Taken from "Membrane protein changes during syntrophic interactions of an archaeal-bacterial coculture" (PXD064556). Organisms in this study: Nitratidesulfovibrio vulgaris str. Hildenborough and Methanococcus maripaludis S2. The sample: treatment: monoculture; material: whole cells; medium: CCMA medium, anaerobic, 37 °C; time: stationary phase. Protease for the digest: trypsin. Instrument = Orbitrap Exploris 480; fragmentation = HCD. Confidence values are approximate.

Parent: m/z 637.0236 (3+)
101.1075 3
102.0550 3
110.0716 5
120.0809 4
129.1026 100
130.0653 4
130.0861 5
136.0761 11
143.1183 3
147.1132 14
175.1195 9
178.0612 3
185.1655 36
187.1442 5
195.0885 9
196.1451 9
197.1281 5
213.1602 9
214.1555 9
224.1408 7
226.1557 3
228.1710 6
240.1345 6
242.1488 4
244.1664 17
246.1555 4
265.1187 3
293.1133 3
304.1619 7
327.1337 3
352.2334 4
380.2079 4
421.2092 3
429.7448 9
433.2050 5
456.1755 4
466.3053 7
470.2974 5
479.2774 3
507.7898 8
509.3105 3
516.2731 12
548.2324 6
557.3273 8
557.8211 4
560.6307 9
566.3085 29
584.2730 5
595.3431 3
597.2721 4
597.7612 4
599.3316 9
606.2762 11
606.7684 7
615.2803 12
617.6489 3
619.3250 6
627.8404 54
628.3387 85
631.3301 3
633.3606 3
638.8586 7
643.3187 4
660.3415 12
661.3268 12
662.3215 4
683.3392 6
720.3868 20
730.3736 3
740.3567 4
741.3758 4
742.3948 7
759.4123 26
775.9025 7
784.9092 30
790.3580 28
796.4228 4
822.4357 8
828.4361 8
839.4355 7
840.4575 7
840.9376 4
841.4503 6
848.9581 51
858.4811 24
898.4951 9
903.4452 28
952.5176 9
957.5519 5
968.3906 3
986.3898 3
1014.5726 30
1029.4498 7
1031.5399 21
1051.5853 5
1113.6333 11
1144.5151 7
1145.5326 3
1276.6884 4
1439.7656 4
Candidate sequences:
  IVKEYYVGVVVNRNEK (prob. 99%)
Mods: none
Elemental formula: C87H141N23O25
Calculated mass: 1908.0469 Da
Precursor mass error: +1.1 ppm
Matched intensity: 51%
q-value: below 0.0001
Species: Methanococcus maripaludis
Precursor neutral mass: 1908.049 Da
Explained peaks: Imm-K at 101.11; Imm-E at 102.06; y1-H2O at 129.10; y1-NH3 at 130.09; Imm-Y at 136.08; y1 at 147.11; a2 at 185.17; b2 at 213.16; y6^2+ at 380.21; int KEY at 421.21; y7^2+ at 429.74; int EYY at 456.18; b4 at 470.30; y8^2+ at 479.28; y9^2+ at 507.79; y10^2+ at 557.33; y14^3+ at 566.31; int KEYY at 584.27; y15^3+ at 599.33; b5 at 633.36; y11^2+ at 638.86; y5-NH3 at 643.32; y5 at 660.34; y12^2+ at 720.39; y6-NH3 at 742.39; y6 at 759.41; y13-H2O^2+ at 775.90; y13^2+ at 784.91; b6 at 796.42; y7-NH3 at 841.45; y14^2+ at 848.96; y7 at 858.48; y15^2+ at 898.50; b8 at 952.52; y8 at 957.55; y9 at 1014.57; b9 at 1051.59; y10 at 1113.63; y11 at 1276.69; y12 at 1439.77